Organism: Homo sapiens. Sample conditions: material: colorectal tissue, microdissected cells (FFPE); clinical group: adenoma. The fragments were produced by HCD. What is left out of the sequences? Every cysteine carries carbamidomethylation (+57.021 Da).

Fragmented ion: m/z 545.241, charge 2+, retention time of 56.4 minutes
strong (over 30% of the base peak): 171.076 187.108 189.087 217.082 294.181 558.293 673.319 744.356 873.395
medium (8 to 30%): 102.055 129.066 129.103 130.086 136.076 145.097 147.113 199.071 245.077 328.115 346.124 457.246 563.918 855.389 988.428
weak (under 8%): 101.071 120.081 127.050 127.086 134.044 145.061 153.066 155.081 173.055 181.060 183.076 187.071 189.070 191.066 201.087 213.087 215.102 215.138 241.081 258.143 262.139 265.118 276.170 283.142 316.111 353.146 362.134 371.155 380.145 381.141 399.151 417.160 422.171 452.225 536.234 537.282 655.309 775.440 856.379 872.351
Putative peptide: TDEAN(deam)TYFK 0.99
Mods: deamidation on N5
Formula: C48H68N10O19
Monoisotopic mass: 1088.4662 Da
Explained intensity: 74%
Cleavages seen: 8 of 8
From protein: Intelectin-1 (ITLN1, Q8WWA0)
Location: 19-27
Species: Homo sapiens
Residues whose order the peaks leave open: none
Explained peaks: 147.113 y1, 294.181 y2, 457.246 y3, 558.293 y4, 673.319 y5, 744.356 y6, 873.395 y7, 988.428 y8, 217.082 b2, 346.124 b3, 417.160 b4, 129.103 y1-18, 130.086 y1-17, 276.170 y2-18, 655.309 y5-18, 855.389 y7-18, 856.379 y7-17, 199.071 b2-18, 328.115 b3-18, 399.151 b4-18, 189.087 a2, 536.234 precursor-18^2, 183.076 EA-18 internal, 187.071 AN(deam) internal, 201.087 EA internal, 245.077 DE internal, 265.118 TY internal, 316.111 DEA internal, 362.134 N(deam)TY-18 internal, 380.145 N(deam)TY internal, 102.055 imm. E, 120.081 imm. F, 136.076 imm. Y